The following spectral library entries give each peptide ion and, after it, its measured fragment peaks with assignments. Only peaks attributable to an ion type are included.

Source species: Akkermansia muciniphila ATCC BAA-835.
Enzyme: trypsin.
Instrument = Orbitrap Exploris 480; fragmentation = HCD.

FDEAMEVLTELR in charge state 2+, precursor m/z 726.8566
102.055	12	immonium E
104.053	11	immonium M
120.081	82	immonium F
175.119	23	y(1)
235.107	26	a(2)
263.102	62	b(2)
288.203	20	y(2)
316.114	21	internal-DEA
360.157	23	internal-MEV
392.145	33	b(3)
417.245	11	y(3)
463.181	23	b(4)
518.299	30	y(4)
631.378	58	y(5)
730.447	65	y(6)
859.489	100	y(7)
990.529	95	y(8)
1061.566	55	y(9)
1190.612	30	y(10)
1305.632	14	y(11)
P(correct): 0.99